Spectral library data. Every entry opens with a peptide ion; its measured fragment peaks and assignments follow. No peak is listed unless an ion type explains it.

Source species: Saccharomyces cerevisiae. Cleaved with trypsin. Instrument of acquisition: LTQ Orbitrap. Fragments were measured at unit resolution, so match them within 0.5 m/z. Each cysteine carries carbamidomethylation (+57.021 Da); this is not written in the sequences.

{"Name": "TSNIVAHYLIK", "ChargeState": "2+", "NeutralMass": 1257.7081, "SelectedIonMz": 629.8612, "data": [[303.2,9,"b3"],[398.3,6,"b4-H2O"],[416.3,14,"b4"],[515.3,8,"b5"],[536.1,40,"y9²⁺"],[556.8,8,"b10²⁺"],[620.8,44,"precursor-H2O²⁺"],[673.5,19,"y5"],[723.5,12,"b7"],[744.4,46,"y6"],[745.5,9,"y6 13C"],[843.6,100,"y7"],[844.6,14,"y7 13C"],[956.6,7,"y8"],[999.5,17,"b9"],[1112.6,22,"b10"],[1113.7,9,"b10 13C"]]}
Assignment confidence: 0.99

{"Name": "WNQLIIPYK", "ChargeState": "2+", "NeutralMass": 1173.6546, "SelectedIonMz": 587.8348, "data": [[284.2,18,"b2-NH3"],[301.3,17,"b2"],[407.4,100,"y3"],[520.4,91,"y4"],[525.2,11,"b4-NH3"],[542.4,27,"b4"],[633.4,49,"y5"],[638.4,26,"b5-NH3"],[655.5,49,"b5"],[746.5,42,"y6"],[751.5,36,"b6-NH3"],[768.3,56,"b6"],[874.6,47,"y7"]]}
Assignment confidence: 0.99